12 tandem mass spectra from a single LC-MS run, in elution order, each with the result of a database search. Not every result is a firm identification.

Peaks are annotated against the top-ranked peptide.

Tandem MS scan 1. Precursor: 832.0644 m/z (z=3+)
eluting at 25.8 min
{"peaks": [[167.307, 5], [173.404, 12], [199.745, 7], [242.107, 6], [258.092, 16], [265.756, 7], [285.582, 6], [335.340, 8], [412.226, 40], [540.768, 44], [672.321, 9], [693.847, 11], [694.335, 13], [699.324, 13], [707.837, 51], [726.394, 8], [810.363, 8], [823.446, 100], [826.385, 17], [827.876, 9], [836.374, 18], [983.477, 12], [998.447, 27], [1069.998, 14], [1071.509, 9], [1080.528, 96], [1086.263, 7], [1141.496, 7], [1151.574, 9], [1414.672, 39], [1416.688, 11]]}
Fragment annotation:
- 726.394: y7
- 823.446: y8 +P
- 412.226: y8++
- 983.477: y9 +C(cam)
- 1080.528: y10 +P
- 540.768: y10++
- 1151.574: y11 +A
- 1071.509: b9
- 672.321: b12++ +ASN
- 1414.672: b13 +A
- 707.837: b13++
- 836.374: b15++ +PC(cam)
- 699.324: b13-NH3++
- 827.876: b15-NH3++
- 826.385: precursor-NH3+++
- 258.092: internal-PC(cam)
Proposed peptide: IDKN(deam)GYHELASNAPC(cam)PPSNVGPR
Assignment confidence: likely

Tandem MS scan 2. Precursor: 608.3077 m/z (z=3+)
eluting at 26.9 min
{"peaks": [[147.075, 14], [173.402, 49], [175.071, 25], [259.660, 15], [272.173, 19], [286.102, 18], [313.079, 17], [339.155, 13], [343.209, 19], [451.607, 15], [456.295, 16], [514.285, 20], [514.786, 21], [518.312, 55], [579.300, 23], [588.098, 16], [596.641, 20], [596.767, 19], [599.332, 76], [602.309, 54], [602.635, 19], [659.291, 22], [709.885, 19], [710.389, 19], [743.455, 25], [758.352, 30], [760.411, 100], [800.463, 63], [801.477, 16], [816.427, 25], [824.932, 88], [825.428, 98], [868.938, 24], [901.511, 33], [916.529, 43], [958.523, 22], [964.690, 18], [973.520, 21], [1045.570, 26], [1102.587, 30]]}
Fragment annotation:
- 518.312: y4
- 259.660: y4++
- 916.529: y8
- 709.885: y12++
- 760.411: y13++ +T
- 824.932: y14++ +E
- 579.300: y15+++ +S
- 175.071: b2 +SS
- 596.767: b11++
- 286.102: b3-H2O
- 147.075: a2
- 602.309: precursor-H2O+++
- 602.635: precursor-NH3+++
- 710.389: y12++ M+1
- 825.428: y14++ M+1
Proposed peptide: SSETEVHHGVQ(deam)IPVFR
Assignment confidence: very likely
Elemental formula: C80H123N23O26
Monoisotopic mass: 1821.9010 Da
Backbone bonds with an ion: 7 of 15
Source protein: Phospho-2-dehydro-3-deoxyheptonate aldolase (aroH1, A0A0D8FY20)
Location: 118-133
Taxon: Ferrimicrobium acidiphilum

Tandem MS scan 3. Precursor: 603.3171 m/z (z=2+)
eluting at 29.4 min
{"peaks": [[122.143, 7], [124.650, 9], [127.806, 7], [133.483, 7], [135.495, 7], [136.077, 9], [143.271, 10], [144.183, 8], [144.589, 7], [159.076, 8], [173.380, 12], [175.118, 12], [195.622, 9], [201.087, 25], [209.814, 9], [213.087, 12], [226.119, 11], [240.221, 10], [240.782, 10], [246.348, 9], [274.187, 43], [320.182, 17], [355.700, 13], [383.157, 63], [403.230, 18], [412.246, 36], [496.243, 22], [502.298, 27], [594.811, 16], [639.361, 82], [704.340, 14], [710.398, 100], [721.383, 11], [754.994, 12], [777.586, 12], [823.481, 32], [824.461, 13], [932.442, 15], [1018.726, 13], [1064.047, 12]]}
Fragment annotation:
- 175.118: y1 +R
- 274.187: y2 +V
- 403.230: y3 +E
- 502.298: y4 +V
- 639.361: y5 +H
- 320.182: y5++
- 710.398: y6 +A
- 355.700: y6++
- 823.481: y7 +L
- 412.246: y7++
- 201.087: b2 +EA
- 383.157: b4 +AE(-h2o)
- 496.243: b5 +L
- 704.340: b7 +AH
- 932.442: b9 +VE
- 594.811: precursor-NH3++
Proposed peptide: EAAE(-h2o)LAHVEVR
Assignment confidence: very likely
Elemental formula: C52H84N16O17
Monoisotopic mass: 1204.6200 Da
Backbone bonds with an ion: 8 of 10
Source protein: Translation initiation factor IF-2 (infB, A0A0D8FYI4)
Location: 787-797
Taxon: Ferrimicrobium acidiphilum

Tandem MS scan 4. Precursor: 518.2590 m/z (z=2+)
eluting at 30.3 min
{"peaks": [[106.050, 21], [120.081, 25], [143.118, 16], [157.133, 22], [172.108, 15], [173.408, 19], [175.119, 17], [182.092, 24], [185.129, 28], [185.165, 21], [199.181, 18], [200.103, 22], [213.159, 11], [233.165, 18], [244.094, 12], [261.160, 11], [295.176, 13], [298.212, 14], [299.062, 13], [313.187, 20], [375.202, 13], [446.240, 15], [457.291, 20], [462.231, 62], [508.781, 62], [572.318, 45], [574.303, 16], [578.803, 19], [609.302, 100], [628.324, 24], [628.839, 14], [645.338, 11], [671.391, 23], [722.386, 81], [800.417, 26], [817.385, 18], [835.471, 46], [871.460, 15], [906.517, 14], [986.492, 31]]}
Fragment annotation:
- 106.050: y1 +S
- 261.160: b2 +FL
- 375.202: b3 +N
- 446.240: b4 +A
- 574.303: b5 +Q
- 645.338: b6 +A
- 817.385: b8 +GD
- 233.165: a2
- 120.081: Imm-F
Proposed peptide: FLNAQAGDLS
Assignment confidence: very likely
Elemental formula: C45H70N12O16
Monoisotopic mass: 1034.5033 Da
Backbone bonds with an ion: 7 of 9
Source protein: Periplasmic oligopeptide-binding protein (oppA, A0A0D8FXN5)
Location: 243-252
Taxon: Ferrimicrobium acidiphilum

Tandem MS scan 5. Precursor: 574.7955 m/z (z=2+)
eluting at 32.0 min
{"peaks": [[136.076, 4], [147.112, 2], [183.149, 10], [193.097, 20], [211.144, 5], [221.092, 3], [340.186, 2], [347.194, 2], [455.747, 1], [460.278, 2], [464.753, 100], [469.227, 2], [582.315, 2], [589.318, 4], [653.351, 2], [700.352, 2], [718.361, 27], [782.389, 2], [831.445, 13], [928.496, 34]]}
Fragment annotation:
- 147.112: y1 +K
- 347.194: y3 +AE
- 460.278: y4 +L
- 589.318: y5 +Q(deam)
- 718.361: y6 +E
- 831.445: y7 +I
- 928.496: y8 +P
- 464.753: y8++
- 221.092: b2 +GY
- 700.352: y6-H2O
- 455.747: y8-H2O++
- 193.097: a2
- 183.149: internal-PI-CO
- 211.144: internal-PI
- 340.186: internal-PIE
- 469.227: internal-PIEQ(deam)
- 582.315: internal-PIEQ(deam)L
- 653.351: internal-PIEQ(deam)LA
- 136.076: Imm-Y
Proposed peptide: GYPIEQ(deam)LAEK
Assignment confidence: near certain
Elemental formula: C52H81N11O18
Monoisotopic mass: 1147.5761 Da
Backbone bonds with an ion: 7 of 9
Source protein: Citrate synthase (aarA, A0A0D8FWD8)
Location: 68-77
Taxon: Ferrimicrobium acidiphilum

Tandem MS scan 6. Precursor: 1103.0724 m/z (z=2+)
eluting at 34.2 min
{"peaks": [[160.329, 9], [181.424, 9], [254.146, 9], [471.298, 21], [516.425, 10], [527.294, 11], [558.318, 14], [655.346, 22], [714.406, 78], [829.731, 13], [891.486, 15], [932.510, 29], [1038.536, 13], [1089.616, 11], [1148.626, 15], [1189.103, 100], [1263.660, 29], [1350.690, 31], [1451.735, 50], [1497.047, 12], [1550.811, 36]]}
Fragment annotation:
- 471.298: y4
- 558.318: y5 +S
- 891.486: y8 +VAY
- 1148.626: y11 +GTV
- 1263.660: y12 +N(deam)
- 1350.690: y13 +S
- 1451.735: y14 +T
- 1550.811: y15 +V
- 655.346: b7
Proposed peptide: GDLAAQVVTSN(deam)GTVVAYSPNLK
Assignment confidence: very likely
Elemental formula: C96H157N25O34
Monoisotopic mass: 2204.1325 Da
Backbone bonds with an ion: 8 of 21
Source protein: histidine kinase (arlS1, A0A0D8FXY9)
Location: 94-115
Taxon: Ferrimicrobium acidiphilum

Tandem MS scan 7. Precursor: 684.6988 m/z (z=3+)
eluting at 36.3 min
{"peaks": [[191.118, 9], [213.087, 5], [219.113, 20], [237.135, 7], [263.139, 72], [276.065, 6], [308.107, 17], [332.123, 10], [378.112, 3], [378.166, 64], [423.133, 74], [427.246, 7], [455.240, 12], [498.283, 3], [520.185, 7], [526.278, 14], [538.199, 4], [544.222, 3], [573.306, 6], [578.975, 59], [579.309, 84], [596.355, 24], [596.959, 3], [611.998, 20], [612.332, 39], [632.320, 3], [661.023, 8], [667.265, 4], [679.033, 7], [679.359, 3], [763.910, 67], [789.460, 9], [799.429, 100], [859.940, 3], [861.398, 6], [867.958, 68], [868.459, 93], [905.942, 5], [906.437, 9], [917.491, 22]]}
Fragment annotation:
- 789.460: y7
- 596.355: y10++ +VFR
- 763.910: y13++ +GYN(deam)
- 799.429: y14++ +A
- 867.958: y15++ +H
- 578.975: y15+++
- 917.491: y16++ +V
- 611.998: y16+++
- 661.023: y17+++ +F
- 219.113: b2 +AF
- 455.240: b4 +VH
- 526.278: b5 +A
- 861.398: b8 +GYN(deam)
- 632.320: b11++ +VFR
- 191.118: a2
- 427.246: a4
- 498.283: a5
- 378.166: internal-YN(deam)V
- 579.309: y15+++ M+1
- 612.332: y16+++ M+1
- 868.459: y15++ M+1
Proposed peptide: AFVHAGYN(deam)VFRPIFVGTR
Assignment confidence: very likely
Elemental formula: C98H142N26O23
Monoisotopic mass: 2051.0741 Da
Backbone bonds with an ion: 7 of 17
Source protein: Molybdate ABC transporter periplasmic substrate-binding protein (FEAC_29540, A0A0D8FQA8)
Location: 283-300
Taxon: Ferrimicrobium acidiphilum

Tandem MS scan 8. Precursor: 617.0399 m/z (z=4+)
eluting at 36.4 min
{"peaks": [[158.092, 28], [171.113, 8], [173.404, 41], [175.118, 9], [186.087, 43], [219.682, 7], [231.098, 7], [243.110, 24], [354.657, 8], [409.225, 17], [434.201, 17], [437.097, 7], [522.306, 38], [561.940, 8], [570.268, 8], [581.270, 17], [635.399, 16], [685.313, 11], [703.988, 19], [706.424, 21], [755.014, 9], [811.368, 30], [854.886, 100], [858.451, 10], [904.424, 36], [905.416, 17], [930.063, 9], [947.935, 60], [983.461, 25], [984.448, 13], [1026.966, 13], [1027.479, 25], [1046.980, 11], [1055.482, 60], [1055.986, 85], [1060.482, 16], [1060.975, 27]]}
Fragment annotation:
- 175.118: y1 +R
- 409.225: y3 +FS
- 522.306: y4 +L
- 635.399: y5 +I
- 706.424: y6 +A
- 811.368: y14++
- 854.886: y15++ +S
- 570.268: y15+++
- 904.424: y16++ +V
- 947.935: y17++ +S
- 983.461: y18++ +A
- 1026.966: y19++ +S
- 1055.482: y20++ +G
- 703.988: y20+++
- 186.087: b2 +NA
- 243.110: b3 +G
- 1046.980: y20-NH3++
- 158.092: a2
- 171.113: internal-GI
- 1055.986: y20++ M+1
Proposed peptide: NAGIGSASVSCFSGDRCM(ox)AILFSR
Assignment confidence: near certain
Elemental formula: C102H165N31O34S3
Monoisotopic mass: 2464.1297 Da
Backbone bonds with an ion: 14 of 23
Source protein: Outer membrane protein assembly factor BamB (FEAC_29150, A0A0D8FPZ5)
Location: 106-129
Taxon: Ferrimicrobium acidiphilum

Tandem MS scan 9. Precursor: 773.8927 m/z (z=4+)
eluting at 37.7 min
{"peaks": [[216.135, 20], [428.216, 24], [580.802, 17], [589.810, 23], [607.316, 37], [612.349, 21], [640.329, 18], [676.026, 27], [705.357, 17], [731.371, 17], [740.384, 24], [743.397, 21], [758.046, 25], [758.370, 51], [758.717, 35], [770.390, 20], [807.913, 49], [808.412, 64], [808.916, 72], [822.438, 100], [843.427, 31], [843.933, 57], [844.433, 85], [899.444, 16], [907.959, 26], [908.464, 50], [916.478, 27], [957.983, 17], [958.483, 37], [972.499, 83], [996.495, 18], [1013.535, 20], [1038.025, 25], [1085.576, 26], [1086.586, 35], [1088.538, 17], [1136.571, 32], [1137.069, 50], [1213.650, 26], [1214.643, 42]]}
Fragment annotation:
- 612.349: y6
- 743.397: y7 +M
- 844.433: y8 +T
- 972.499: y10 +GA
- 1085.576: y11 +L
- 1213.650: y13 +GA
- 607.316: y13++
- 807.913: y17++
- 843.427: y18++ +A
- 957.983: y20++ +TQ
- 216.135: b2 +SK
- 428.216: b4 +PN(deam)
- 822.438: b8
- 589.810: b12++
- 640.329: b13++ +T
- 770.390: y16-H2O++
- 705.357: b7-H2O
- 580.802: b12-H2O++
- 731.371: b15-NH3++
- 808.412: y17++ M+1
- 808.916: y17++ M+2
- 843.933: y18++ M+1
- 958.483: y20++ M+1
- 1086.586: y11 M+1
Proposed peptide: SKPN(deam)PPTVPTSATQAGC(cam)ALGALGATMSGHLAK
Assignment confidence: very likely
Elemental formula: C131H218N38O44S2
Monoisotopic mass: 3091.5431 Da
Backbone bonds with an ion: 13 of 31
Source protein: Uncharacterized protein (FEAC_24340, A0A0D8FRA0)
Location: 49-80
Taxon: Ferrimicrobium acidiphilum

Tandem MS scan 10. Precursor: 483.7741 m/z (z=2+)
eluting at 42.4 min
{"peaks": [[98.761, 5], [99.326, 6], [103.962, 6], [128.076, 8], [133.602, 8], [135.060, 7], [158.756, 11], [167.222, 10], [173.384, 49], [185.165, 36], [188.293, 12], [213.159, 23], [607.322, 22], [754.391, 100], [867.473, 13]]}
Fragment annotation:
- 607.322: y5
- 754.391: y6 +F
- 867.473: y7 +L
- 213.159: b2 +VL
- 185.165: a2
Proposed peptide: VLFN(deam)IFGR
Assignment confidence: likely

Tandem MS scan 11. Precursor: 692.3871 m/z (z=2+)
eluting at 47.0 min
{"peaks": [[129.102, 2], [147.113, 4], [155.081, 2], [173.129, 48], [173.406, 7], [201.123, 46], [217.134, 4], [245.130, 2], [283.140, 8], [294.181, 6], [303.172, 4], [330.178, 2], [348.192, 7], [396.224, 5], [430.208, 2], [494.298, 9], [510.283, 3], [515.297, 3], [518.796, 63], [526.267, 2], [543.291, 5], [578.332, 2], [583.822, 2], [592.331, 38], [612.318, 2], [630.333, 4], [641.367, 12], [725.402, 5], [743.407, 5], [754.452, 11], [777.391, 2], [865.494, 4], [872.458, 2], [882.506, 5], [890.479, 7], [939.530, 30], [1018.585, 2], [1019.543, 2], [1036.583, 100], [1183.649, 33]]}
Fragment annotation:
- 147.113: y1 +K
- 294.181: y2 +F
- 494.298: y4 +SL
- 641.367: y5 +F
- 754.452: y6 +L
- 882.506: y7 +Q
- 939.530: y8 +G
- 1036.583: y9 +P
- 518.796: y9++
- 1183.649: y10 +F
- 592.331: y10++
- 201.123: b2 +TV
- 348.192: b3 +F
- 630.333: b6 +PGQ
- 743.407: b7 +L
- 890.479: b8 +F
- 129.102: y1-H2O
- 865.494: y7-NH3
- 1018.585: y9-H2O
- 1019.543: y9-NH3
- 510.283: y9-NH3++
- 583.822: y10-NH3++
- 330.178: b3-H2O
- 612.318: b6-H2O
- 725.402: b7-H2O
- 872.458: b8-H2O
- 173.129: a2
- 155.081: internal-PG
- 217.134: internal-FP-CO
- 245.130: internal-FP
- 283.140: internal-PGQ
- 396.224: internal-PGQL
- 430.208: internal-FPGQ
- 543.291: internal-PGQLF
Proposed peptide: TVFPGQLFSLFK
Assignment confidence: near certain
Elemental formula: C69H102N14O16
Monoisotopic mass: 1382.7598 Da
Backbone bonds with an ion: 9 of 11
Source protein: Leucine-specific-binding protein (livK, A0A0D8FQH3)
Location: 272-283
Taxon: Ferrimicrobium acidiphilum

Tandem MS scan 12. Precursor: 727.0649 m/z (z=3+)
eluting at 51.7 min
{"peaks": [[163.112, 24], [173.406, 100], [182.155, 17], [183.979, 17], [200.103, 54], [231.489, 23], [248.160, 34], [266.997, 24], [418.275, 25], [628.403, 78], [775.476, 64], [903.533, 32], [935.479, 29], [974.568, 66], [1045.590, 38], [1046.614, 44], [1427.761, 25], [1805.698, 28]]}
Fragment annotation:
- 248.160: y2 +TK
- 628.403: y6
- 775.476: y7 +F
- 903.533: y8 +Q
- 974.568: y9 +A
- 1045.590: y10 +A
- 200.103: b2 +AQ
Proposed peptide: AQPTELLSFFAAQFPIAVTK
Assignment confidence: very likely
Elemental formula: C104H159N23O28
Monoisotopic mass: 2178.1725 Da
Backbone bonds with an ion: 7 of 19
Source protein: NAD-specific glutamate dehydrogenase (gdhB, A0A0D8FYP6)
Location: 165-184
Taxon: Ferrimicrobium acidiphilum

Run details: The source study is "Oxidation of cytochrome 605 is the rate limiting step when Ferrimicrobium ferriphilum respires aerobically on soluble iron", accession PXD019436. The sample was taken from Ferrimicrobium acidiphilum DSM 19497. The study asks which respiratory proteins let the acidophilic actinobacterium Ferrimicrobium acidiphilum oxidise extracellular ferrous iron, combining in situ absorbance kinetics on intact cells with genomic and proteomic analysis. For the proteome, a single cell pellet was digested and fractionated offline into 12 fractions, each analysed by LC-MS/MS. Sample conditions: strain: DSM 19497; material: cells. Proteolysis was carried out with trypsin. Instrument: Orbitrap Fusion (fragmentation by HCD).